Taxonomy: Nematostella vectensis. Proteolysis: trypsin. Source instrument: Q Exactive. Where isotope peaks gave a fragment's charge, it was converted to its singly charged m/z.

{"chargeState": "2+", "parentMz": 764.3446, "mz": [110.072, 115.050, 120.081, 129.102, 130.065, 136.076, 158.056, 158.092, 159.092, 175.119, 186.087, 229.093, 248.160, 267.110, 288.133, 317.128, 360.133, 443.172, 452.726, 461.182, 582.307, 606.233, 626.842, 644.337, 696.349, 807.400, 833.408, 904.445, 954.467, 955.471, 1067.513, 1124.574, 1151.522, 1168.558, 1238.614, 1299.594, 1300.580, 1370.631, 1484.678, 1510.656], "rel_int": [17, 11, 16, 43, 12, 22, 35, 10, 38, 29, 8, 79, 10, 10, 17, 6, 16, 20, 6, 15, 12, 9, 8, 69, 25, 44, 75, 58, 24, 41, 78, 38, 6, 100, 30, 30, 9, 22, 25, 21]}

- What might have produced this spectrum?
  [Carbamyl]-NAMTYAHNYLMR [0.90]

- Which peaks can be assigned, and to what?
  y1: 175.119
y4: 582.307
y5: 696.349
y6: 833.408
y7: 904.445
y7^2: 452.726
y8: 1067.513
y9: 1168.558
y10: 1299.594
y11: 1370.631
b1: 158.056
b2: 229.093
b3: 360.133
b4: 461.182
y1-17: 158.092
y9-17: 1151.522
b4-18: 443.172
b5-18: 606.233
imm. H: 110.072
imm. Y: 136.076

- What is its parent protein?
  Gelsolin-like domain-containing protein (NEMVEDRAFT_v1g243391, A7S7K4), residues 331 to 342.

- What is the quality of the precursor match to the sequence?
  The error is -0.8 ppm, given a calculated m/z of 764.3452.